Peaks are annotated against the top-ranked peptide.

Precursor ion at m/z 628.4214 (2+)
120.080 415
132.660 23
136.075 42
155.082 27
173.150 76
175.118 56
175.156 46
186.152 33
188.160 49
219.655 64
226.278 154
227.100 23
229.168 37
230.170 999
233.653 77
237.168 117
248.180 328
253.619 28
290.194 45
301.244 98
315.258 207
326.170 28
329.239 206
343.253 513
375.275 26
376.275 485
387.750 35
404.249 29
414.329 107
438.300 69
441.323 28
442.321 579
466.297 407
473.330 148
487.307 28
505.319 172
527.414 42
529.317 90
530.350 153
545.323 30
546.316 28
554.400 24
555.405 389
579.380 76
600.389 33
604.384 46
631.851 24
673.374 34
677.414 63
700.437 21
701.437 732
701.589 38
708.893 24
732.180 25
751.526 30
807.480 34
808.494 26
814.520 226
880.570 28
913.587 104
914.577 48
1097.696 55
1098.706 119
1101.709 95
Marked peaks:
230.170,tag ion
315.258,a1
326.170,internal PVE
343.253,b1
376.275,y1
414.329,a2
442.321,b2
487.307,y2-H2O
505.319,y2
527.414,a3
555.405,b3
604.384,y3
701.437,y4
751.526,b5
814.520,y5
880.570,b6
913.587,y6
Best match: [TMT6plex]-LVLPVEK[TMT6plex] 99%
Mods: a TMT 6/10/11-plex tag on the N-terminus and a TMT 6/10/11-plex tag on K7; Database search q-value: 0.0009; Observed mass: 1254.828 Da

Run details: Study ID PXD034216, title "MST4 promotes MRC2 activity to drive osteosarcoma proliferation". Organism(s): Homo sapiens. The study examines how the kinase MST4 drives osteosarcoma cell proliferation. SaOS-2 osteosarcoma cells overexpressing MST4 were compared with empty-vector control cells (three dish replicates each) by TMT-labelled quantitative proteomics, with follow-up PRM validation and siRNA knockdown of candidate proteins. Sample conditions: strain: SaOS-2; material: osteosarcoma cells; tmt mix: MST4 overexpression and empty vector control, three replicates each. Protease: trypsin. Measured on Orbitrap Fusion (HCD).